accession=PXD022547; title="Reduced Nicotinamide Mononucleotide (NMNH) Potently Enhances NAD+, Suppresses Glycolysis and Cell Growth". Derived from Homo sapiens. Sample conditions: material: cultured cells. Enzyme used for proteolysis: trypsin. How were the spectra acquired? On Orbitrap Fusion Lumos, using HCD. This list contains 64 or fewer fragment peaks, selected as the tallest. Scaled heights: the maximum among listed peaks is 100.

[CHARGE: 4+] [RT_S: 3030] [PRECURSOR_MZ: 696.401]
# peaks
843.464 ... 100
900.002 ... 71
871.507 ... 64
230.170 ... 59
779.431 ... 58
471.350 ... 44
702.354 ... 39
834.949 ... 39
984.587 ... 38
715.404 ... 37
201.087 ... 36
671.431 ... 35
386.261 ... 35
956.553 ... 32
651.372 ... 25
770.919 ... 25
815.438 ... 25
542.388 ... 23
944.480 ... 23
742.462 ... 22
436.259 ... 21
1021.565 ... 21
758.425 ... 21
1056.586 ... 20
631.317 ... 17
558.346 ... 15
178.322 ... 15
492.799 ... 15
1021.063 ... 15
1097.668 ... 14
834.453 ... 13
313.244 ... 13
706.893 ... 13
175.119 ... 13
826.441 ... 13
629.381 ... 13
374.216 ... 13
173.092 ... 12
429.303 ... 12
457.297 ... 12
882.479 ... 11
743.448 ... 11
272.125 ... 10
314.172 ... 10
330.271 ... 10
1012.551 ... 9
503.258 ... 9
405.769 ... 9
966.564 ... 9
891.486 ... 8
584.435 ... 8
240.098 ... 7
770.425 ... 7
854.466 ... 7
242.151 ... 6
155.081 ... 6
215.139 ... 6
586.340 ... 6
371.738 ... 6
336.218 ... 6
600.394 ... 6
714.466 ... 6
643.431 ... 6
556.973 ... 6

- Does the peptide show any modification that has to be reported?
  Yes, this peptide has a TMT 6/10/11-plex tag on K2 and a TMT 6/10/11-plex tag on K12.

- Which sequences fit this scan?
  #1 LK[TMT6plex]AEAELLQQQK[TMT6plex]ELAQEQAR [firm, 99%]

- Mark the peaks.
  843.46,y12^2
900.00,y13^2
871.51,b6
230.17,cleaved tag
779.43,y11^2
471.35,b2
702.35,y6
834.95,y12-17^2
984.59,b7
715.40,y10^2
201.09,internal AE
671.43,b4
956.55,y14^2
651.37,y9^2
770.92,y11-17^2
815.44,y7
542.39,b3
944.48,y8
742.46,b5
436.26,b6^2
1021.57,y15^2 isotope
1056.59,y16^2
631.32,y5
558.35,internal K[TMT6plex]AE
492.80,b7^2
1021.06,y15^2
1097.67,b8
834.45,y12-18^2
706.89,y10-17^2
175.12,y1
629.38,internal K[TMT6plex]AEA
374.22,y3
173.09,internal AE-28
429.30,internal K[TMT6plex]A
272.13,internal AEA
314.17,internal AEL
1012.55,y15-17^2
503.26,y4
891.49,y13-17^2
770.43,y11-18^2
242.15,internal LQ
371.74,b5^2
336.22,b4^2
600.39,internal K[TMT6plex]EL
643.43,a4

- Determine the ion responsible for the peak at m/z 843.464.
  mz=843.464; ion=y12^2; description=the last 12 residues (QQQKELAQEQAR), charge 2+

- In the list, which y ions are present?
  y1, y3, y4, y5, y6, y7, y8, y9, y10, y11, y12, y13, y14, y15 and y16.

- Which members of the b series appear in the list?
  b2, b3, b4, b5, b6, b7 and b8.